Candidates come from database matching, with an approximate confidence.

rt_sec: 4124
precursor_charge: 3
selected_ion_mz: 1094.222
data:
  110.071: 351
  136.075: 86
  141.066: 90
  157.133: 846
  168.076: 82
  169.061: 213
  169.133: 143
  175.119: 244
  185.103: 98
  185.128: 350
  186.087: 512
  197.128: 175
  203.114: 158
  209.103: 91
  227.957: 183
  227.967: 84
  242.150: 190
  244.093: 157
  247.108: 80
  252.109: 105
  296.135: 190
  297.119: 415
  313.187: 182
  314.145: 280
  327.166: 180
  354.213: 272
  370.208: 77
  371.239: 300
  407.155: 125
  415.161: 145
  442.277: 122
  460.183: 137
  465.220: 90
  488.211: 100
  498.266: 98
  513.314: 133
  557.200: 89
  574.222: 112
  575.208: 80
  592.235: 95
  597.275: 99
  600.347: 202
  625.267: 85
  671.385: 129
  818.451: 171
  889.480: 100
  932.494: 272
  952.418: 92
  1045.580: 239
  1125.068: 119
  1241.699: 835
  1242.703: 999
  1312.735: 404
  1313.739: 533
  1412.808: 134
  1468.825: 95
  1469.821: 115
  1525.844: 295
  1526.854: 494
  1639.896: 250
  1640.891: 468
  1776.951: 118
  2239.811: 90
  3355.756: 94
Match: AIQGQYDQLGGSSQAHNGGVAPVLNFASAAPVR (prob. 0.99)
Mods: none
Molecular formula: C142H222N44O46
Calculated monoisotopic mass: 3279.6385 Da
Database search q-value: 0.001
Source protein: RE40518p (TwdlM, Q9VBE2)
Residues whose order the peaks leave open: A1-I2, Y6-A15, G19-V20, P22-V23, P31-V32
Fragment matches: 175.119: y1, 371.239: y3, 442.277: y4, 513.314: y5, 600.347: y6, 671.385: y7, 818.451: y8, 932.494: y9, 1045.580: y10, 1241.699: y12, 1312.735: y13, 1468.825: y15, 1525.844: y16, 1639.896: y17, 1776.951: y18, 185.128: b2, 313.187: b3, 370.208: b4, 498.266: b5, 354.213: y3-NH3, 157.133: a2, 169.133: int PV-CO, 186.087: int QG, 197.128: int PV, 209.103: int AH, 242.150: int IQ, 244.093: int DQ, 252.109: int HN, 314.145: int QGQ, 327.166: int SAAP, 407.155: int QYD, 110.071: Imm-H, 136.075: Imm-Y, 1242.703: y12 isotope, 1313.739: y13 isotope, 1469.821: y15 isotope, 1526.854: y16 isotope, 1640.891: y17 isotope

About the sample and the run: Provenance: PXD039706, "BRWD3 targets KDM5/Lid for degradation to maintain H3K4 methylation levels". This sample is of Drosophila melanogaster origin. Sample conditions: material: embryos; time: 18-24 h after egg laying; extract: anti-HA immunoprecipitation; mixed conditions: BRWD3-HA IP and Oregon-R control IP, 3 replicates each. Digestion of the proteins employed trypsin. Spectra were acquired by HCD fragmentation; the instrument was Orbitrap Fusion.